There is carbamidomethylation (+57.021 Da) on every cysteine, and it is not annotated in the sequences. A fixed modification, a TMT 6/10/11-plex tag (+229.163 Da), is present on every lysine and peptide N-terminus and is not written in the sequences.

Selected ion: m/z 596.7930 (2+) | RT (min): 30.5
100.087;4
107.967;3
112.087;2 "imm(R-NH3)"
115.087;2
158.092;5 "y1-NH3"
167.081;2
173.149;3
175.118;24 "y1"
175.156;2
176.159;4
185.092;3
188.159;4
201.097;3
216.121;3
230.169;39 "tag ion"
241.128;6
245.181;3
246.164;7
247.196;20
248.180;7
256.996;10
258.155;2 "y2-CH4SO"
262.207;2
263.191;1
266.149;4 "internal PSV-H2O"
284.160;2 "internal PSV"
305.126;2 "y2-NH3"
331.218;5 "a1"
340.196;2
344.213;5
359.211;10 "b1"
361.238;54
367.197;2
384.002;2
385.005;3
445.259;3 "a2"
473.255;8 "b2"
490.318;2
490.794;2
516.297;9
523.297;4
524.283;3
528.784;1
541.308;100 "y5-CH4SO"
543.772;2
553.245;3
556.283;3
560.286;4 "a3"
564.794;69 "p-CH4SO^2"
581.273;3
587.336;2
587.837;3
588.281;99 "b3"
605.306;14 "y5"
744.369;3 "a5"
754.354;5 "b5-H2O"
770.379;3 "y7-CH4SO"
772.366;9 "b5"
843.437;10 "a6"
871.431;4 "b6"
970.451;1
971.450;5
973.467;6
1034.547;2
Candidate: ENDPSVM[Oxidation]R
Assignment confidence: 0.99
Alternative assignments: none close
Mods: oxidation on M7
Molecular formula: C45[13C]4H82N13[15N]O18S
Calculated monoisotopic mass: 1191.5757 Da
Matched intensity: 67%
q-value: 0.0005
From protein: Acetyl-CoA carboxylase 1 (Acaca, Q5SWU9)
Position in protein: 747-754
Organism: Mus musculus

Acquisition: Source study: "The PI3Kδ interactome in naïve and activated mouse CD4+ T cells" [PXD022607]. Sample species: Mus musculus. Recorded for this sample: material: CD4+ T cell blasts; extract: streptavidin affinity purification; mixed: p110δ-AviTag vs control pull-down, unstimulated vs TCR-stimulated. Cleavage enzyme: trypsin. Instrument used: Q Exactive Plus. Fragmentation used: HCD.